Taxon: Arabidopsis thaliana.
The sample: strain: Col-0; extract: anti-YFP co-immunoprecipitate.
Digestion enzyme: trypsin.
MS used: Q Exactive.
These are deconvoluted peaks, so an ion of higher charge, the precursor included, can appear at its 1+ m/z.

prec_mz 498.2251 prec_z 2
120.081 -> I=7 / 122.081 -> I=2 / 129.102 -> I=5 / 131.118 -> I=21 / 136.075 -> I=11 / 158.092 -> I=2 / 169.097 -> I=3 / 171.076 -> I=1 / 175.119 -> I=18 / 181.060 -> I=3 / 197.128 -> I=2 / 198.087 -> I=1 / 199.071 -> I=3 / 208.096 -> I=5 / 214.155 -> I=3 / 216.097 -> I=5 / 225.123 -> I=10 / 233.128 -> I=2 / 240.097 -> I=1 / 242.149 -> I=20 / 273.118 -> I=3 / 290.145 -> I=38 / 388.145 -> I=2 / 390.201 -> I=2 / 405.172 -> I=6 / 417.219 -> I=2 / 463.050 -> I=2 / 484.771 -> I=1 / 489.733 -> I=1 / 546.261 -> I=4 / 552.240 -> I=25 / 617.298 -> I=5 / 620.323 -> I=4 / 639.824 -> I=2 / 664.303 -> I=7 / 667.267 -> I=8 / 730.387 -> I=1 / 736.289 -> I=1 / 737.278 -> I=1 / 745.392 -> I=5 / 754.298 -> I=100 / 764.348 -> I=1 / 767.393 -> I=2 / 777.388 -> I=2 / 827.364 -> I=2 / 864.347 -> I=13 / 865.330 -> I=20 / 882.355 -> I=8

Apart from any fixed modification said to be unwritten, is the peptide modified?
No, there is none to report.

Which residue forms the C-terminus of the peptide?
R = arginine.

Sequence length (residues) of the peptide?
Number of residues: 8.

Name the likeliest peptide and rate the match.
LQSDFDDR - confident, 99%

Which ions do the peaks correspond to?
Imm-F at 120.081; y1-NH3+ at 158.092; y1+ at 175.119; int. QS-H2O at 198.087; a2+ at 214.155; int. QS at 216.097; b2-NH3+ at 225.123; b2+ at 242.149; y2-NH3+ at 273.118; y2+ at 290.145; y3-NH3+ at 388.145; y3+ at 405.172; y4+ at 552.240; y5+ at 667.267; y6-H2O+ at 736.289; y6-NH3+ at 737.278; y6+ at 754.298; y7-H2O+ at 864.347; y7-NH3+ at 865.330; y7+ at 882.355